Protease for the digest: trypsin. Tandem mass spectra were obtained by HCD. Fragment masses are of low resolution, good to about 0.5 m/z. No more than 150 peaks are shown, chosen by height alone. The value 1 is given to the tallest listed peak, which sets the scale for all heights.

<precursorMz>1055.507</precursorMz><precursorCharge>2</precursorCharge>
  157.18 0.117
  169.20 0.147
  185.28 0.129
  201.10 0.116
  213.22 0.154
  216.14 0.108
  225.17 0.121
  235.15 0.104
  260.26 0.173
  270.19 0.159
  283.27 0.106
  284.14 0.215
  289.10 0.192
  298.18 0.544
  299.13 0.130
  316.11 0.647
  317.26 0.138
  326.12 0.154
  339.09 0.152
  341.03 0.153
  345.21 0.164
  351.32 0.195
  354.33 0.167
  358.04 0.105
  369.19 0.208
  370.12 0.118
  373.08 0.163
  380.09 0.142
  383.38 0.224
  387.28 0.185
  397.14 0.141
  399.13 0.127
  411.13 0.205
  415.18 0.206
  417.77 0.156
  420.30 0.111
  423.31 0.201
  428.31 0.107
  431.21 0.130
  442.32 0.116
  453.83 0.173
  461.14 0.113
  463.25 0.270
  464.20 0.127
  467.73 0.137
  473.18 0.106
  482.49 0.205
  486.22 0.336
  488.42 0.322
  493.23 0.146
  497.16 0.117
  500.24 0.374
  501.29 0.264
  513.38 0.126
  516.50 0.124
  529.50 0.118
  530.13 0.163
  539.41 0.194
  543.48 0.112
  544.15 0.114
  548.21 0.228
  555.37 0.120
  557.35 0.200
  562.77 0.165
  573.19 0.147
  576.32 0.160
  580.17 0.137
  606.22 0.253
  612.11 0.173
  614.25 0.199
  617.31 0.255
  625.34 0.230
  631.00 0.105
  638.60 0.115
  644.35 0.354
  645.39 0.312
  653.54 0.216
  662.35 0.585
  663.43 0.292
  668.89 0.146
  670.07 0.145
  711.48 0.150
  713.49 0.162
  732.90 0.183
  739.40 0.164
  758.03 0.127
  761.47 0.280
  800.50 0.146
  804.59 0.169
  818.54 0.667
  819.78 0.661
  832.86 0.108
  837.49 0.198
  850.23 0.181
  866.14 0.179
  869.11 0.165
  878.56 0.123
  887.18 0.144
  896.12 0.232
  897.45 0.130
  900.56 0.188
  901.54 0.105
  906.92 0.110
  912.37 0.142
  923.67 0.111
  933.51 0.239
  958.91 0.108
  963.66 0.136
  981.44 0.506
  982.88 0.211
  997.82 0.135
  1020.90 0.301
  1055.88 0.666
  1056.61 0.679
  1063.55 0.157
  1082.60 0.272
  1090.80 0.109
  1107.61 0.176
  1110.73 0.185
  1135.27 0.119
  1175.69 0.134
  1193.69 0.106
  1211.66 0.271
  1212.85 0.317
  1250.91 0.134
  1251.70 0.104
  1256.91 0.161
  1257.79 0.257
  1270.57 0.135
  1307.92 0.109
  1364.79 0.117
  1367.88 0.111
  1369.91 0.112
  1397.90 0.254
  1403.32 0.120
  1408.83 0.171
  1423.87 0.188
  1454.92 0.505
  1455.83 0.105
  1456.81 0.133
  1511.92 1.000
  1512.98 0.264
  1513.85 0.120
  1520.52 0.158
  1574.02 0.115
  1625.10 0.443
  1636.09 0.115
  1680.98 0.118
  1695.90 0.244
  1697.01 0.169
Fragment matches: 420.30 -> y4, 548.21 -> y5 +Q, 662.35 -> y6 +N, 761.47 -> y7 +V, 818.54 -> y8 +G, 981.44 -> y9 +Y, 1082.60 -> y10 +T, 1211.66 -> y11 +E, 1397.90 -> y12 +W, 1454.92 -> y13 +G, 1511.92 -> y14 +G, 1625.10 -> y15 +L, 1695.90 -> y16 +A, 316.11 -> b3 +VSE, 415.18 -> b4 +V, 486.22 -> b5 +A, 713.49 -> b8 +LGG, 644.35 -> y6-18, 800.50 -> y8-18, 169.20 -> b2-18, 298.18 -> b3-18, 387.28 -> a4, 663.43 -> y6 13C, 1455.83 -> y13 13C, 1512.98 -> y14 13C, 1697.01 -> y16 13C
ID: VSEVALGGWETYGVNQDASK
P(correct): 99%
Elemental formula: C92H140N24O33
Calculated monoisotopic mass: 2109.0015 Da
From protein: Potassium channel, beta subunit, putative (DR_2317, Q9RS10)
Measured neutral mass: 2108.999 Da